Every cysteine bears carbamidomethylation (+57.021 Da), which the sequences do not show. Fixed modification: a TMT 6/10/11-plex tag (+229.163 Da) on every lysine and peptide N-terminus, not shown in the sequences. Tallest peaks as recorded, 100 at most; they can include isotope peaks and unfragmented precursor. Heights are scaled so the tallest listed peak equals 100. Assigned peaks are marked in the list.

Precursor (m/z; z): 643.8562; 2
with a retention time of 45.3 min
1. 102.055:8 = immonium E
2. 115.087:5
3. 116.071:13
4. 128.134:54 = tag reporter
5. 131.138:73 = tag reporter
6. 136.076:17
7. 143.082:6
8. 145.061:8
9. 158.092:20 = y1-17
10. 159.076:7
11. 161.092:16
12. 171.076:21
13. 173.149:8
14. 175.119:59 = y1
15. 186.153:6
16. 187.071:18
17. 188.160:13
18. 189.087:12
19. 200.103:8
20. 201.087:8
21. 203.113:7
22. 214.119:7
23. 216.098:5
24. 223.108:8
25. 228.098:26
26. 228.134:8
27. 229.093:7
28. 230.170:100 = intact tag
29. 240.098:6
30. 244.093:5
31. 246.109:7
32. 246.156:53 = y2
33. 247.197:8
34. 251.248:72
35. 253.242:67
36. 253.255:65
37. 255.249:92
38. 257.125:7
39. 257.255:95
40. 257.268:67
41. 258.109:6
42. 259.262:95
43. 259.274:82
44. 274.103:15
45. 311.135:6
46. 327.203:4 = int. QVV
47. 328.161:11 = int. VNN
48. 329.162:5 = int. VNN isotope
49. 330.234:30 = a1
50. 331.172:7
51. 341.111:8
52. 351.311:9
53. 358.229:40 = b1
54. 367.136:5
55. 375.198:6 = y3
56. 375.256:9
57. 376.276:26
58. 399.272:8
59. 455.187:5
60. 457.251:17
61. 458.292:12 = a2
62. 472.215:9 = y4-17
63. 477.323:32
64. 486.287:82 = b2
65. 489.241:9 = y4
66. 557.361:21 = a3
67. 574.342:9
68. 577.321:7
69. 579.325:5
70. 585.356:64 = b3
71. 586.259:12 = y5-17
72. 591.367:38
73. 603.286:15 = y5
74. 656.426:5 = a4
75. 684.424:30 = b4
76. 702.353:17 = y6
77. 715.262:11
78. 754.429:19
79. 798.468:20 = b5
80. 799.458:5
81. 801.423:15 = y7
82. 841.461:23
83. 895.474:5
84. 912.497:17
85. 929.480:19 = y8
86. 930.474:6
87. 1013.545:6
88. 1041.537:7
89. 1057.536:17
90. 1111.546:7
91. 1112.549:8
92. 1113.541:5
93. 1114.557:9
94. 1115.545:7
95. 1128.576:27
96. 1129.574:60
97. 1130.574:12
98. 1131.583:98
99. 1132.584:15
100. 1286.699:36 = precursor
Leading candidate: QQVVNNEAR
Confidence: 99%
Modifications: only the fixed ones
Calculated monoisotopic mass: 1285.6942 Da
Mass error: +2.9 ppm
Explained intensity: 36%
Cleavages seen: 8 of 8
Protein: Optic atrophy protein 1 (MGAL_10B091414, A0A8B6EEU1)
Position in protein: 200-208

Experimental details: The sample under study is from Mytilus galloprovincialis. Experimental condition: material: oocytes; multiplexed conditions: seawater control, DMSO 1.5 M, ethylene glycol 1.5 M, each cryoprotectant with flash freezing or monitored slow freezing; fraction: 2. Digestion: trypsin. Data were collected on LTQ Orbitrap Elite.